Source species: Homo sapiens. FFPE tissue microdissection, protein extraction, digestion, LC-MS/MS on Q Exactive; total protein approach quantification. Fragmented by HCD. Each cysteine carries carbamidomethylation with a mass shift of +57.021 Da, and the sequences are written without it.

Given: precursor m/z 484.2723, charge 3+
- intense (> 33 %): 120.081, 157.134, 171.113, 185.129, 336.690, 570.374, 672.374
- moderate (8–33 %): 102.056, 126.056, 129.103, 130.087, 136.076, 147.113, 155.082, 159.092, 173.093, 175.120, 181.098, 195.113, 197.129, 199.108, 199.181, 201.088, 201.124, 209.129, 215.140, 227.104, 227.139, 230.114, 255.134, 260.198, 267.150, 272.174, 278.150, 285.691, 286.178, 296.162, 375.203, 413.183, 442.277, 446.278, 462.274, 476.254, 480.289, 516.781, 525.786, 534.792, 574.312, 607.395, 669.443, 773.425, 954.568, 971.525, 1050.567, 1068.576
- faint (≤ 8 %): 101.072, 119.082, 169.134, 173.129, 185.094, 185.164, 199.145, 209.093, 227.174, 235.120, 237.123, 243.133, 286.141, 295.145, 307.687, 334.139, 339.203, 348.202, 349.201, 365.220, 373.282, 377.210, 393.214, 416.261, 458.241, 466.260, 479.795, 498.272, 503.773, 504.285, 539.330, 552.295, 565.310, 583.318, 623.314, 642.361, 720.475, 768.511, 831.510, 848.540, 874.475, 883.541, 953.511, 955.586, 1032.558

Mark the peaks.
a2 157.134
y5 672.374
b2 185.129
y5++ 336.690
y1 147.113
int(PEW) 413.183
y9-H2O++ 525.786
y1-H2O 129.103
y3 446.278
y9++ 534.792
y1-NH3 130.087
y10-H2O++ 574.312
immonium W 159.092
y2 260.198
immonium E 102.056
int(TPP-H2O) 278.150
y9-H2O 1050.567
y9 1068.576
y6 773.425
b5 480.289
b3 286.178
y8 971.525
int(TPP) 296.162
b5-H2O 462.274
b4-H2O 365.220
y8-H2O 953.511
int(TPPP) 393.214
y10++ 583.318
y7 874.475

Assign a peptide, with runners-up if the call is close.
ALTPPPTTPEWIK (very high)

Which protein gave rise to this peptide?
Sodium/potassium-transporting ATPase subunit alpha-1 (ATP1A1, P05023), residues 79 to 91.